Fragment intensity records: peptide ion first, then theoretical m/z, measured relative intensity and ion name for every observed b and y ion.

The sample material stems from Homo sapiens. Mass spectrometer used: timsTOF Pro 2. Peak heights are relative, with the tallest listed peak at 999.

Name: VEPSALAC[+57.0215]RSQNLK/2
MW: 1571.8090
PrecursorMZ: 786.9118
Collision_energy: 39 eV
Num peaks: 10
374.2398 735 y3
484.2402 903 b5
589.3304 999 y5
597.3243 492 b6
668.3614 639 b7
905.4622 543 y7
976.4993 220 y8
1089.5834 73 y9
1344.7052 816 y12
1426.7107 323 b13

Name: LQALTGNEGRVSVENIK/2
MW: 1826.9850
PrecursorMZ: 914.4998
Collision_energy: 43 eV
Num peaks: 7
242.1499 643 b2
313.1870 469 b3
374.2398 454 y3
426.2711 590 b4
503.2824 999 y4
689.3828 613 y6
827.4258 726 b8

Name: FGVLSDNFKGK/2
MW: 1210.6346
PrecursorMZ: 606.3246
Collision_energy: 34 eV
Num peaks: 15
304.1656 431 b3
332.2292 458 y3
479.2976 494 y4
504.2816 535 b5
593.3406 588 y5
619.3086 364 b6
708.3675 271 y6
733.3515 154 b7
795.3995 999 y7
880.4199 264 b8
908.4836 999 y8
1007.5520 157 y9
1008.5149 244 b9
1064.5735 755 y10
1065.5364 164 b10

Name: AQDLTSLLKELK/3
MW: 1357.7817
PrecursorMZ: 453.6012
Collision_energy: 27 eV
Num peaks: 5
415.7709 969 y7 2+
517.3344 870 y4
630.4185 689 y5
830.5346 825 y7
931.5823 999 y8

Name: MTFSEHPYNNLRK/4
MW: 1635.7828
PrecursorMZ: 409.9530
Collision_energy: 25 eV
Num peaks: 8
452.7536 999 y7 2+
521.2831 835 y8 2+
530.3409 568 y4
629.3204 672 y10 2+
644.3839 562 y5
702.8546 879 y11 2+
807.4471 300 y6
904.4999 606 y7

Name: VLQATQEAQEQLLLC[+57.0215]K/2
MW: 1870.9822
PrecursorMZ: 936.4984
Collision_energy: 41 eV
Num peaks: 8
341.2183 999 b3
412.2554 346 b4
513.3031 785 b5
533.3116 654 y4
774.4542 57 y6
841.4414 427 b8
1098.5426 358 b10
1339.6852 314 b12

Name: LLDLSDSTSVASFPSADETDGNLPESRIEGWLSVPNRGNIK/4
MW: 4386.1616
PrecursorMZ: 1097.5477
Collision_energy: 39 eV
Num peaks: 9
342.2024 999 b3
744.3774 979 b7
845.4251 427 b8
932.4571 601 b9
1031.5255 611 b10
1097.6426 902 y10
1336.6631 369 b13
1398.6992 737 y25 2+
1526.2601 553 y28 2+

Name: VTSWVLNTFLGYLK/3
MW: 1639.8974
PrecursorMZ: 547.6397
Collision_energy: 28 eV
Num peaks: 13
130.6021 67 y2 2+
260.1969 629 y2
474.2347 392 b4
480.2816 525 y4
573.3031 614 b5
593.3657 807 y5
686.3872 681 b6
740.4341 888 y6
841.4818 762 y7
955.5247 999 y8
1048.5463 252 b9
1068.6088 296 y9
1167.6772 718 y10

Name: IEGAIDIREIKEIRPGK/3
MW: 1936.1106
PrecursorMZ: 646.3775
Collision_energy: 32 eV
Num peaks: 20
243.1339 423 b2
300.1554 323 b3
371.1925 672 b4
457.2881 273 y4
499.2693 330 b9 2+
570.3722 227 y5
599.3035 277 b6
619.8588 200 b11 2+
669.9144 860 y11 2+
684.3801 311 b12 2+
699.4148 319 y6
727.4279 184 y12 2+
783.9699 365 y13 2+
819.4885 446 y14 2+
827.5098 196 y7
847.9992 999 y15 2+
896.0098 500 b16 2+
912.5205 796 y16 2+
1069.6365 238 y9
1110.6154 304 b10

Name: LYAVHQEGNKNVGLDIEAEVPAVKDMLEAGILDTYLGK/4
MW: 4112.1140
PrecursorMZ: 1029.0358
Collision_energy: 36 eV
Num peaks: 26
317.2183 576 y3
405.2238 734 y7 2+
581.3293 696 y5
584.3191 348 b5
590.3164 424 y11 2+
646.8585 209 y12 2+
696.3563 715 y6
712.3777 386 b6
809.4404 411 y7
819.9153 999 b15 2+
876.4574 291 b16 2+
922.5244 607 y8
940.9787 512 b17 2+
967.5188 582 y18 2+
976.4973 626 b18 2+
979.5459 500 y9
1017.0530 285 y19 2+
1041.0186 398 b19 2+
1050.5830 468 y10
1081.5743 392 y20 2+
1090.5527 778 b20 2+
1117.0929 474 y21 2+
1179.6256 683 y11
1238.1562 702 y23 2+
1295.6697 367 y24 2+
1380.7224 468 y26 2+

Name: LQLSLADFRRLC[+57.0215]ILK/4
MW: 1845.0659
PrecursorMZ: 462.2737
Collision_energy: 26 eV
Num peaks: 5
242.1499 643 b2
553.3368 999 y8 2+
702.9108 730 y11 2+
737.4034 720 b12 2+
746.4269 749 y12 2+

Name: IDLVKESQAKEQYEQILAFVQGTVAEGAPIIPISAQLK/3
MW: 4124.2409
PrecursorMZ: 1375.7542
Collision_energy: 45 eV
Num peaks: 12
756.4614 999 y7
897.0120 788 y18 2+
1079.6823 593 y10
1207.7408 546 y12
1232.7123 890 y24 2+
1259.6631 999 b22 2+
1336.7834 273 y13
1359.7211 609 b24 2+
1378.7653 578 y26 2+
1395.2396 609 b25 2+
1407.8206 78 y14
1523.7902 484 b28 2+

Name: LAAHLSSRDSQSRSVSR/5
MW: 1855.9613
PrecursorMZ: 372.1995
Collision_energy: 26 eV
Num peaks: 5
262.1510 999 y2
361.2194 500 y3
448.2514 623 y4
453.7412 688 y8 2+
511.2547 551 y9 2+

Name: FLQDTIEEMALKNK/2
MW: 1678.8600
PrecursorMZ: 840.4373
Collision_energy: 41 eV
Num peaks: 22
261.1557 344 y2
261.1598 381 b2
389.2183 350 b3
389.2507 247 y3
502.3347 399 y4
504.2453 241 b4
573.3719 225 y5
605.2930 256 b5
704.4124 180 y6
718.3770 137 b6
833.4550 271 y7
847.4196 177 b7
962.4976 999 y8
976.4622 146 b8
1075.5817 274 y9
1107.5027 283 b9
1176.6293 213 y10
1178.5398 88 b10
1291.6239 238 b11
1291.6562 454 y11
1419.7148 104 y12
1419.7189 94 b12